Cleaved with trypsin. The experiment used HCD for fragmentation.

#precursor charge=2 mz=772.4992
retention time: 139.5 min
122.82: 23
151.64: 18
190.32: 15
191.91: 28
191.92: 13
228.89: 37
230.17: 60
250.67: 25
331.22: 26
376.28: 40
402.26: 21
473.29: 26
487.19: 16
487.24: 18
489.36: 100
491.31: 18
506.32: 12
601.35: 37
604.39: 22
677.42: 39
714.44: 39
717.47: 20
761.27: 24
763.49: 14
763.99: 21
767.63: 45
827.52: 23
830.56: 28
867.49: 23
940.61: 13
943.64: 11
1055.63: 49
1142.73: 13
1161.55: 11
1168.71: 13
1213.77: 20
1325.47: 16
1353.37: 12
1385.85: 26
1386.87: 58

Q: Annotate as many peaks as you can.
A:
230.17  whole tag
331.22  b1
376.28  y1
402.26  b2
473.29  b3
489.36  y2
601.35  b4
604.39  y3
714.44  b5
717.47  y4
763.49  p-H2O 2+
763.99  p-NH3 2+
827.52  b6
830.56  y5
940.61  b7
943.64  y6
1055.63  b8
1142.73  y8
1168.71  b9
1213.77  y9

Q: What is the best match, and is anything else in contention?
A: [TMT6plex]-TAAQIILDLK[TMT6plex]
Conf.: 99%

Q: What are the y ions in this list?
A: y1, y2, y3, y4, y5, y6, y8 and y9.

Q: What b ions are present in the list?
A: b1, b2, b3, b4, b5, b6, b7, b8 and b9.

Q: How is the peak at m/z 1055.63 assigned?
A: The annotation at m/z 1055.63 is b8, which stands for the first 8 residues (TAAQIILD), charge 1+.

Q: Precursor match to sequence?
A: The computed m/z is 772.4948; the error is therefore +5.7 ppm.